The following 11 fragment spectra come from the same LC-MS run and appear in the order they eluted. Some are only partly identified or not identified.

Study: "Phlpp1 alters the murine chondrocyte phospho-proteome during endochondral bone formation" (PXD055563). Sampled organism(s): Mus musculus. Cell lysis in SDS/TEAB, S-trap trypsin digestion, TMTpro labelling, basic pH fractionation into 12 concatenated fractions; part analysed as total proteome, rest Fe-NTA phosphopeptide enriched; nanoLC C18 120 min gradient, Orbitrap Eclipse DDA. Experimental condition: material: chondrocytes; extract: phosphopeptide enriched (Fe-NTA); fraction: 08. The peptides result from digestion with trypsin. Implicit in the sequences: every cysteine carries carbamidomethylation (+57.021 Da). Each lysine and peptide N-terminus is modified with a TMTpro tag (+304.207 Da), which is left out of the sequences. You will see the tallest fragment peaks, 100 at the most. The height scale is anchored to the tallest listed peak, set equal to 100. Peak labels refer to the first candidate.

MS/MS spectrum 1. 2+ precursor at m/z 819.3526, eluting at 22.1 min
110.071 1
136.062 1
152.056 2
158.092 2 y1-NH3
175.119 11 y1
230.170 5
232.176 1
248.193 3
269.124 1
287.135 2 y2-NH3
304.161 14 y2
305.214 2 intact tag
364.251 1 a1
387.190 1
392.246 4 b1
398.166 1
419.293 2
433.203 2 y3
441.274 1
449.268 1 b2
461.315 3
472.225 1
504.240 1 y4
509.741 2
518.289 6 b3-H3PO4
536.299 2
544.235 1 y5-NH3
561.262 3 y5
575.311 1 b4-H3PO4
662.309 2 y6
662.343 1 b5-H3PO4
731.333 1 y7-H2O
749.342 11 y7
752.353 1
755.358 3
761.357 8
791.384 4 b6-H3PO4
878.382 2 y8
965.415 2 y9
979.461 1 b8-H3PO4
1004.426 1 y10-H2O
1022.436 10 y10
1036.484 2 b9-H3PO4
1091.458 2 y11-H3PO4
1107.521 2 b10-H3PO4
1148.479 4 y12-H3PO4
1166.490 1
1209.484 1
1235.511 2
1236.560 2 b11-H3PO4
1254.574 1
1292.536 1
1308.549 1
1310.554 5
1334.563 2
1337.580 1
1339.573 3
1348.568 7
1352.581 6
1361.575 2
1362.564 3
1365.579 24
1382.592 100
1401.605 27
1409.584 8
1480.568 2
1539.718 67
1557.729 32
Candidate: SGS[Phospho]GSESTGAEER (98%)
Bonds covered: 12 of 12
Neutral mass: 1636.691 Da

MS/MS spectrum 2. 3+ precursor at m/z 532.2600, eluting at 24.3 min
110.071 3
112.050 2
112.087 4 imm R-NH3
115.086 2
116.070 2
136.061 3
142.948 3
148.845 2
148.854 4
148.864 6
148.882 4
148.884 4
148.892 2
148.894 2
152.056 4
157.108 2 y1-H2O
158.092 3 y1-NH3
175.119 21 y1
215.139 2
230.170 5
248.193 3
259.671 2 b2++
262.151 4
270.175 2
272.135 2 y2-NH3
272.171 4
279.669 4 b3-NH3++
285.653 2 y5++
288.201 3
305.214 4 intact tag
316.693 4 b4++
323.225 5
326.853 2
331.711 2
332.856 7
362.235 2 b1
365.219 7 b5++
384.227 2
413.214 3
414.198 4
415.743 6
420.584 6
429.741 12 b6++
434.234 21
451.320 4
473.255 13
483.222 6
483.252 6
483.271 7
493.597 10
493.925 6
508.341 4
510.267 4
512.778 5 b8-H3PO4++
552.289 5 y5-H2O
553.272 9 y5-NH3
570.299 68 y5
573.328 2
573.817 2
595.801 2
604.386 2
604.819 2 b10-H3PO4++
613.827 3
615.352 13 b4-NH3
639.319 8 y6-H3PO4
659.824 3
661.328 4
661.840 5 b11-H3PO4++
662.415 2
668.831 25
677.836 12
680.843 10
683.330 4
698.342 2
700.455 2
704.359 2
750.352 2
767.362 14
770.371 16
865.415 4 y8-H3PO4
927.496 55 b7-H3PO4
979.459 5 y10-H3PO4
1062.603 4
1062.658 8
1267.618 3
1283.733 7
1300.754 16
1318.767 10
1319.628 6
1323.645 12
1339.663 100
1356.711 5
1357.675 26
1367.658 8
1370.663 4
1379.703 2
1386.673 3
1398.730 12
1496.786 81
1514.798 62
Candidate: GRGGPES[Phospho]PPSNR (99%)
Bonds covered: 7 of 11
Neutral mass: 1593.758 Da

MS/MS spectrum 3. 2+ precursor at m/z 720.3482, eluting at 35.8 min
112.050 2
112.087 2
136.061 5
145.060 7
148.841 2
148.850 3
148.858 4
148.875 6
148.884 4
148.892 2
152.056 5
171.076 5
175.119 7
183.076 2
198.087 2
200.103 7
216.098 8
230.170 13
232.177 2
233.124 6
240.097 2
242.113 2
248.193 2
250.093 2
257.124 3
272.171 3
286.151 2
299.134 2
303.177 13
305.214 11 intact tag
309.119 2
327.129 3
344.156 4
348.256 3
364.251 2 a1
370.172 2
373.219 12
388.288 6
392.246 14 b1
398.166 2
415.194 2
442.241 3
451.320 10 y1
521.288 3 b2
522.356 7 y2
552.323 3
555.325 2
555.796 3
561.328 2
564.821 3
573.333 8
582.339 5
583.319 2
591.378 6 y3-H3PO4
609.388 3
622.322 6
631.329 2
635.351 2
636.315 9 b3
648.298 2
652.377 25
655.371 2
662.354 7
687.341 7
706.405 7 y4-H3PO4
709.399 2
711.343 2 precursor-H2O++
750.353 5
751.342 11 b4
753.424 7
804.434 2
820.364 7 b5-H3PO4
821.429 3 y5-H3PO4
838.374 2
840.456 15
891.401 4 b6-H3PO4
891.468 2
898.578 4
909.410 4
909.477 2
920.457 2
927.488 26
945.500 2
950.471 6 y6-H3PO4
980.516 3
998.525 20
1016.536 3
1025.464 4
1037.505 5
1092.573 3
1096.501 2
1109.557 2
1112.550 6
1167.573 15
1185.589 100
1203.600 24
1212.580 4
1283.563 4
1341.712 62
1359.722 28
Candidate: SEDDS[Phospho]AK (90%)
Bonds covered: 6 of 6
Neutral mass: 1438.682 Da

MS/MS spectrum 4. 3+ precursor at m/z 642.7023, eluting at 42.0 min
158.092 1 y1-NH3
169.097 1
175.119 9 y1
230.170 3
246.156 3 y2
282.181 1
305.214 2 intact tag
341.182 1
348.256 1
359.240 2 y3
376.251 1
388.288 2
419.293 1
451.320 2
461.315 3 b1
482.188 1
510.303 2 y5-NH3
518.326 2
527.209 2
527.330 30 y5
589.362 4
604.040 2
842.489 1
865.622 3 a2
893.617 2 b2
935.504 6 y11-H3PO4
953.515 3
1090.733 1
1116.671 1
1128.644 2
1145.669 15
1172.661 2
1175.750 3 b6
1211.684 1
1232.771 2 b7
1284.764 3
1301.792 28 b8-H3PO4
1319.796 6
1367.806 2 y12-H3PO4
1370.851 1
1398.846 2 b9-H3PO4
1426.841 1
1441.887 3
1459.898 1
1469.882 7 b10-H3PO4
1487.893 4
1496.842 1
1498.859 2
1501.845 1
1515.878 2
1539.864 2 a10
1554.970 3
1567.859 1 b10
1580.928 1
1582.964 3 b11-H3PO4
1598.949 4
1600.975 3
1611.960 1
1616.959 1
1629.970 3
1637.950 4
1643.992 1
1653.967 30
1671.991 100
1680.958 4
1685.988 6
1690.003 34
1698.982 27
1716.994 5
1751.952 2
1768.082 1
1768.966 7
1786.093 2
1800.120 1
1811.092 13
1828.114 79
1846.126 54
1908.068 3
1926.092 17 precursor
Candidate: RKPGAGGS[Phospho]PALAR (99%)
Bonds covered: 8 of 12
Neutral mass: 1925.085 Da

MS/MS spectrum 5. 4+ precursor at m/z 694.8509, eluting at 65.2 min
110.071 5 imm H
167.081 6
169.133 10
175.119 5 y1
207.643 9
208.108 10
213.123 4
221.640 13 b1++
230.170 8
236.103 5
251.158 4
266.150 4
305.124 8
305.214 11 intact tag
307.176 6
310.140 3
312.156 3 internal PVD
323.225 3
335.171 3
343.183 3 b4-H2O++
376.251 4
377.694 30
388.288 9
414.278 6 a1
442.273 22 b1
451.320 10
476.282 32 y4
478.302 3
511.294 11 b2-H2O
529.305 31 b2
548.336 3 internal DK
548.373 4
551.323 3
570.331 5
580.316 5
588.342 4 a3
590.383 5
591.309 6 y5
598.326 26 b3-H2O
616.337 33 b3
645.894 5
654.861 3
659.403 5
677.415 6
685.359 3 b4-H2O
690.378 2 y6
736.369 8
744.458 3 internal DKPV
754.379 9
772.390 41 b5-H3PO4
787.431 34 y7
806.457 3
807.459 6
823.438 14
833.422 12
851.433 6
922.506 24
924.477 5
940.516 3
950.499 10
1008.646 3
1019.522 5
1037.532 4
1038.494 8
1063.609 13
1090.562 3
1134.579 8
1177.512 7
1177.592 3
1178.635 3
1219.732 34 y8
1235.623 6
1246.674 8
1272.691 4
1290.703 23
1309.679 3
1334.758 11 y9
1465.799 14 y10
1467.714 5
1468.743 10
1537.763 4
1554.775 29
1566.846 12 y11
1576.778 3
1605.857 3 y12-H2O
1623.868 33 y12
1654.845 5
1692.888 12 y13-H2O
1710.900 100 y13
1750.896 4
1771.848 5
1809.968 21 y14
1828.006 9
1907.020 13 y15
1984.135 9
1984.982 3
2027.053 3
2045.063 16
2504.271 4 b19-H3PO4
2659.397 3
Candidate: HSSSS[Phospho]PVSGTMDKPVDLSTR (50%); else HSSS[Phospho]SPVSGTMDKPVDLSTR (45%)
Neutral mass: 2775.374 Da

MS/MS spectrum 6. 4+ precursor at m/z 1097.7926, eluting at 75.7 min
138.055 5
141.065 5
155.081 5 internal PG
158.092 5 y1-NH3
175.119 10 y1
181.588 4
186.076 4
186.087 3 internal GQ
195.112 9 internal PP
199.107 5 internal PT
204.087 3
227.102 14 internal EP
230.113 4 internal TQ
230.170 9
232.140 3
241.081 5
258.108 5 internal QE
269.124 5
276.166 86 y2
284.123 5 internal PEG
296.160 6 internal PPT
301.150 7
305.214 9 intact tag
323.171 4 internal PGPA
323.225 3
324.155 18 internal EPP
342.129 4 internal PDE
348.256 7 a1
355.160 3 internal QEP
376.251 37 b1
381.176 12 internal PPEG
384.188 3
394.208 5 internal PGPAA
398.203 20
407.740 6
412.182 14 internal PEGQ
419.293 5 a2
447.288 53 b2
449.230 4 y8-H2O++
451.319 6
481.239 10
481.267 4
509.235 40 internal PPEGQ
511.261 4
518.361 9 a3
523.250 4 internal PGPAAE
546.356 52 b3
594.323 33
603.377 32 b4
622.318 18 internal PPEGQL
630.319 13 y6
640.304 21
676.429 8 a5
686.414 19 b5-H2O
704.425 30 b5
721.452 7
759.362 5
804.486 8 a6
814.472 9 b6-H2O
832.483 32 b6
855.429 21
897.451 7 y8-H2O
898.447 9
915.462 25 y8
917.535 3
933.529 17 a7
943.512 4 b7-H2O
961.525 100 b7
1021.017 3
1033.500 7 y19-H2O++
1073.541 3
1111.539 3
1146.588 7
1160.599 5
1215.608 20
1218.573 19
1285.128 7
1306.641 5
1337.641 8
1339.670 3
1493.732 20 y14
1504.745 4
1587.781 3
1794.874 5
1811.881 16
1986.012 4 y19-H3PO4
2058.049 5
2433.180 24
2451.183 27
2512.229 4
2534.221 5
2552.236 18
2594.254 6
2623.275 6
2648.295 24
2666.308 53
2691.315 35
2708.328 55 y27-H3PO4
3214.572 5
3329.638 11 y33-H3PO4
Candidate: AAVGTQEPPEGQLPGPAAEEAPGRLS[Phospho]PPTAPDERPAADTR (90%)
Bonds covered: 12 of 39
Neutral mass: 4387.141 Da

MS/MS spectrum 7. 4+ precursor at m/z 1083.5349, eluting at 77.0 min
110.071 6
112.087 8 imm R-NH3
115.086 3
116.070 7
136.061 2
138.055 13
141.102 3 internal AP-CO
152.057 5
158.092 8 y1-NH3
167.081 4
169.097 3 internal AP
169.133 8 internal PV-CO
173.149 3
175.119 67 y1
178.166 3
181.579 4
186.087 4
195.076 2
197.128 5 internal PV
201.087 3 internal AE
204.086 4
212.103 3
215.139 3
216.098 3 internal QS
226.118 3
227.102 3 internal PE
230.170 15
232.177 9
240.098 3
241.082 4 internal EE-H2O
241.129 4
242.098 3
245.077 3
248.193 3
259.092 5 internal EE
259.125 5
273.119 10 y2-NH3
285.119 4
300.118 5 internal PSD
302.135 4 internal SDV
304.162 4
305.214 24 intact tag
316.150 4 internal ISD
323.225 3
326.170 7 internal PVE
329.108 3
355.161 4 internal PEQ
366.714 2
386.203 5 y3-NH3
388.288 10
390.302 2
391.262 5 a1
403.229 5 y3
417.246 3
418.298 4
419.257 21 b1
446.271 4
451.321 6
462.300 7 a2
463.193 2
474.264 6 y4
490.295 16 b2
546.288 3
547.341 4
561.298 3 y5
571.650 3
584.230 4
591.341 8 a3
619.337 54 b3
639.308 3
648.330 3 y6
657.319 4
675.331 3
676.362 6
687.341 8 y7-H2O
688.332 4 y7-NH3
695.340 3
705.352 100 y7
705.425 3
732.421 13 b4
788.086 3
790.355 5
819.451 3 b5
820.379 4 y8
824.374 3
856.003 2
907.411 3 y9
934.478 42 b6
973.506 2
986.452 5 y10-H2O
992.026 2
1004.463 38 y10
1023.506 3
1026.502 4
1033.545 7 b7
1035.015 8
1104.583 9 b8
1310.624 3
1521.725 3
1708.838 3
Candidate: NAEISDVAPVEETRELS[Phospho]PEQSTAGKPSDGSSALDR (50%); else NAEISDVAPVEETRELSPEQS[Phospho]TAGKPSDGSSALDR (25%); else NAEISDVAPVEETRELSPEQST[Phospho]AGKPSDGSSALDR (10%); else NAEISDVAPVEET[Phospho]RELSPEQSTAGKPSDGSSALDR (10%)
Neutral mass: 4330.110 Da

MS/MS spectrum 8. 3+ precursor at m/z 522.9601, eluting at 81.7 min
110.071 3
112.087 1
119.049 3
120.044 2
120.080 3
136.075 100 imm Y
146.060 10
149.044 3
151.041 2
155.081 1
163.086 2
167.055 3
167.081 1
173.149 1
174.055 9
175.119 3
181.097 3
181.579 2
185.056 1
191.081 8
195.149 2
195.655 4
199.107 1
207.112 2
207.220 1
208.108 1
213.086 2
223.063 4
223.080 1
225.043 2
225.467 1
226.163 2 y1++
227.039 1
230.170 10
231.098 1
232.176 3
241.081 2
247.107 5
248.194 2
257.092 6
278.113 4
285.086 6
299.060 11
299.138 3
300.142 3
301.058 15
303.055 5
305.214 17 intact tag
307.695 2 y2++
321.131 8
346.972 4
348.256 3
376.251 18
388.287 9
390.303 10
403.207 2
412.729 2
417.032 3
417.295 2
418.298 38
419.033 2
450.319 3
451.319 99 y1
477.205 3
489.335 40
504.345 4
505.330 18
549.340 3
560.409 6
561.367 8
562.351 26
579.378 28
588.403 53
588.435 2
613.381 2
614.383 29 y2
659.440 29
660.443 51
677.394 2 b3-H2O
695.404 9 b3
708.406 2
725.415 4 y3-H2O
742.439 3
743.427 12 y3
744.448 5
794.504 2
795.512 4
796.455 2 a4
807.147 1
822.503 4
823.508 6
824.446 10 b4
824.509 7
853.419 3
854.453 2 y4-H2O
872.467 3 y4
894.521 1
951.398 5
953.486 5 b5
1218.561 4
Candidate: YLNEEYK (85%); else LYNEEYK (5%)
Bonds covered: 4 of 6
Neutral mass: 1565.858 Da
Likely also present: ALVAYYQK (3+, m/z 521.98): 489.335 (b2) | 579.378 (y2) | 588.403 (b3) | 659.440 (b4) | 742.439 (y3) | 822.503 (b5)

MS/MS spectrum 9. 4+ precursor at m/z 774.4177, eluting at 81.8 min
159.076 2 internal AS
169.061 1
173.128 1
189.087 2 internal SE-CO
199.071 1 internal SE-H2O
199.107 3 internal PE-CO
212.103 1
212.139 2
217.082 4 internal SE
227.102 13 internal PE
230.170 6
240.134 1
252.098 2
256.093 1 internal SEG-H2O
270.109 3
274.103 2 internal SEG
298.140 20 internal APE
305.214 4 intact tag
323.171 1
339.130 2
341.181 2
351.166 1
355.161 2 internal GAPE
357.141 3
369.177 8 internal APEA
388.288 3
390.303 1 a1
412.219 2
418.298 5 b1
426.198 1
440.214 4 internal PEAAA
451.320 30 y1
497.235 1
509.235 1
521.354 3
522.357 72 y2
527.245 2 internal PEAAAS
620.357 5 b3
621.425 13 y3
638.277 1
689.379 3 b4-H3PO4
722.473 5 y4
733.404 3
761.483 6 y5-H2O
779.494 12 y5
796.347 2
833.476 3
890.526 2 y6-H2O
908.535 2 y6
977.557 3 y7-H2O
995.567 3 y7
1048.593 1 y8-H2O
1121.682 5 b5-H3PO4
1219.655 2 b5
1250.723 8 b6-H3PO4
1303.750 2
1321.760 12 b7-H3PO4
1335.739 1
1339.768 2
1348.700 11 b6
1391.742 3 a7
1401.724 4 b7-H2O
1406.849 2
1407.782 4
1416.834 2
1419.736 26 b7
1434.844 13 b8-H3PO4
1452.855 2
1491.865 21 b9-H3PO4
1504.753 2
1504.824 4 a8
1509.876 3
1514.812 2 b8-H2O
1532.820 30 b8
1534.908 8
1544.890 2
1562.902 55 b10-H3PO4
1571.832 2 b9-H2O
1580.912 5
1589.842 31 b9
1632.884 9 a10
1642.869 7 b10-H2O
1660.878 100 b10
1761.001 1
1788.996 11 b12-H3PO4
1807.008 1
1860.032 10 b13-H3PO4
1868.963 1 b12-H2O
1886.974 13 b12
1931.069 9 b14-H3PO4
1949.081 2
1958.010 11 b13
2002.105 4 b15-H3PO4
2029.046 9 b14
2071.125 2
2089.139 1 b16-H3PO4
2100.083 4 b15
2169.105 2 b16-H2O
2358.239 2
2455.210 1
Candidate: LSDS[Phospho]KEALGAPEAAASEGTVAK (95%)
Bonds covered: 18 of 21
Neutral mass: 3093.642 Da

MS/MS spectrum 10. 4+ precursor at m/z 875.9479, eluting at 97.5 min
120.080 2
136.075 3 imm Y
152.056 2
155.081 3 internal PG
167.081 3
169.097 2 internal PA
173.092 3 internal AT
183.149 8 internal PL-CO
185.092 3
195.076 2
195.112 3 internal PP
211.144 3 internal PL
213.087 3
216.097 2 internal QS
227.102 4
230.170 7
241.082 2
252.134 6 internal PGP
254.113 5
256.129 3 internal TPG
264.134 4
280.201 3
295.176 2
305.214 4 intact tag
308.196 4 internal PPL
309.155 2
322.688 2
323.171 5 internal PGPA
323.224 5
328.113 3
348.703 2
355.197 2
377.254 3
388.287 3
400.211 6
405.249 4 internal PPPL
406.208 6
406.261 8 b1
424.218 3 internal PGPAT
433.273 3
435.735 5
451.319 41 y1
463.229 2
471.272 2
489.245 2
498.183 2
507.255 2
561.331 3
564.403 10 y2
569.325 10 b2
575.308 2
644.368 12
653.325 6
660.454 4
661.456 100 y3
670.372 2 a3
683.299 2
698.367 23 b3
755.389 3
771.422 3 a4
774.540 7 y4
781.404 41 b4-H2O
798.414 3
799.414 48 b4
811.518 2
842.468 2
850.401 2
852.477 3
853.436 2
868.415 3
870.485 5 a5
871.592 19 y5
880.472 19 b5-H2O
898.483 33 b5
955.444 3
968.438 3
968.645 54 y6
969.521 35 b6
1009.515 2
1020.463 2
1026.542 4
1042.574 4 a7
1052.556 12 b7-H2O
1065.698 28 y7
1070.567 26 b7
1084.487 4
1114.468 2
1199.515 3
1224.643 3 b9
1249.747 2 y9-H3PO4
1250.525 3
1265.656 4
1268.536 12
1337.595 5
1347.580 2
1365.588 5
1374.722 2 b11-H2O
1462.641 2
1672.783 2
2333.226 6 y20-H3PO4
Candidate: TYETVATPGPATTQSQSEDS[Phospho]PPPLPIK (75%); else TYETVATPGPATTQSQS[Phospho]EDSPPPLPIK (5%); else TYETVATPGPATTQS[Phospho]QSEDSPPPLPIK (5%)
Neutral mass: 3499.762 Da

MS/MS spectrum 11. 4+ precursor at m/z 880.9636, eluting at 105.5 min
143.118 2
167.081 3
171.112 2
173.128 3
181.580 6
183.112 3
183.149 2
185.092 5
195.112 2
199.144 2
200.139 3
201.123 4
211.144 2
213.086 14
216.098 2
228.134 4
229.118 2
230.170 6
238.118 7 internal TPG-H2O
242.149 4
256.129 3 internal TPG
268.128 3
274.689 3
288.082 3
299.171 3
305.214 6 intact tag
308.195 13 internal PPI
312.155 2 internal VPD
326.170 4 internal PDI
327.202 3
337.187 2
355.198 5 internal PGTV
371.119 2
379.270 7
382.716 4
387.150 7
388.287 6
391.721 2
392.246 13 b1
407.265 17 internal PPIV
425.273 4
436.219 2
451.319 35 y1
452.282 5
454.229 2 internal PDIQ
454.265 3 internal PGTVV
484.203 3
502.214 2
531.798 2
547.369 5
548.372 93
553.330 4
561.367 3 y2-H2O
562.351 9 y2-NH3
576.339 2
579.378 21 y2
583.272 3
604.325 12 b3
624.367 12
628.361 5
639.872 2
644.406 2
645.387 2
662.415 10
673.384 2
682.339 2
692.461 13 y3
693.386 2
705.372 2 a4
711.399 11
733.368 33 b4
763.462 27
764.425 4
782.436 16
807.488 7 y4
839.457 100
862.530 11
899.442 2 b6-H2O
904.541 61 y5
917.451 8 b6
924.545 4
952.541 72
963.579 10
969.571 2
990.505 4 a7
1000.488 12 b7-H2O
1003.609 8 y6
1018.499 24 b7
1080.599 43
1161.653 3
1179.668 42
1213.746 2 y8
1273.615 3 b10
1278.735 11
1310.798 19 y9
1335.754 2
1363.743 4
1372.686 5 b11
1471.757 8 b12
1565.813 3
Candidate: SPDEPSTPGTVVSS[Phospho]PSISTPPIVPDIQK (50%); else SPDEPSTPGTVVSSPSIST[Phospho]PPIVPDIQK (15%); else SPDEPSTPGTVVSSPSIS[Phospho]TPPIVPDIQK (10%); else SPDEPSTPGTVVSSPS[Phospho]ISTPPIVPDIQK (10%)
Neutral mass: 3519.825 Da